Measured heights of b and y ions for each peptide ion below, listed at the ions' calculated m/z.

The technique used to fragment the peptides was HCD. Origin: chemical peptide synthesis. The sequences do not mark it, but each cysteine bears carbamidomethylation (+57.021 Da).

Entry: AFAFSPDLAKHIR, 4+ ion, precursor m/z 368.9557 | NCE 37
175.119 67 y1
213.135 16 y3++
219.113 100 b2
277.182 10 y4++
288.203 36 y2
290.150 31 b3
312.701 13 y5++
317.191 3 y8+++
369.243 20 y6++
425.262 86 y3
426.756 18 y7++
475.283 27 y8++
518.799 6 y9++
553.357 60 y4
624.394 90 y5
737.478 45 y6
852.505 49 y7
949.558 11 y8
1036.590 2 y9

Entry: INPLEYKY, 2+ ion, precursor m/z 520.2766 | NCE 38
182.081 61 y1
228.134 92 b2
310.176 100 y2
325.187 22 b3
406.713 46 y6++
473.239 64 y3
602.282 42 y4
715.366 27 y5
812.419 58 y6
926.462 6 y7

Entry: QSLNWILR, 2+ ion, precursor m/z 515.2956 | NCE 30
175.119 54 y1
216.098 18 b2
288.203 70 y2
329.182 8 b3
351.208 1 y5++
401.287 84 y3
407.750 1 y6++
587.366 93 y4
701.409 100 y5
814.493 77 y6
901.525 41 y7

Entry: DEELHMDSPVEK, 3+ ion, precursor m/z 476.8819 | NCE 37
147.113 93 y1
236.642 33 y4++
245.077 52 b2
276.155 100 y2
374.119 11 b3
375.224 43 y3
471.721 96 y8++
472.277 78 y4
559.309 61 y5
592.784 4 y10++
624.262 7 b5
674.336 57 y6
755.303 7 b6
805.376 85 y7
870.330 7 b7
942.435 15 y8
957.362 7 b8

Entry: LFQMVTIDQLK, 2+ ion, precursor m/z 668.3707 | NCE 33
147.113 18 y1
260.197 12 y2
261.160 35 b2
388.255 20 y3
389.218 59 b3
408.745 2 y7++
503.282 45 y4
520.259 9 b4
616.366 32 y5
717.414 100 y6
720.375 1 b6
816.483 71 y7
947.523 80 y8
1075.582 36 y9
1222.650 6 y10

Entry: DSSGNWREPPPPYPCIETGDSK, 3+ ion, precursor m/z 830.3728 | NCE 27
147.113 14 y1
234.145 7 y2
503.729 75 y9++
515.223 23 b9++
563.749 50 b10++
612.276 45 b11++
636.284 7 y6
660.802 29 b12++
682.314 28 y12++
730.840 24 y13++
742.334 19 b13++
779.366 34 y14++
932.386 26 b8
1006.451 100 y9
1029.438 19 b9
1126.491 10 b10
1169.514 11 y10
1266.567 34 y11
1363.620 31 y12
1483.660 18 b13

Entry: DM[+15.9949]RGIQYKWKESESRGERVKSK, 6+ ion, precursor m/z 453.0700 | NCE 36
147.113 80 y1
210.089 26 b3++
231.158 6 y4++
234.145 21 y2
238.600 11 b4++
263.070 4 b2
309.208 9 y5++
349.540 38 y9+++
362.240 6 y3
392.555 3 y10+++
419.171 8 b3
421.565 21 y11+++
461.308 4 y4
464.579 20 y12+++
476.192 28 b4
507.278 24 y13+++
523.807 31 y9++
569.304 22 y14+++
588.328 10 y10++
589.276 26 b5
612.003 8 y15+++
631.844 44 y11++
666.357 8 y16+++
696.365 100 y12++
760.413 38 y13++
853.453 16 y14++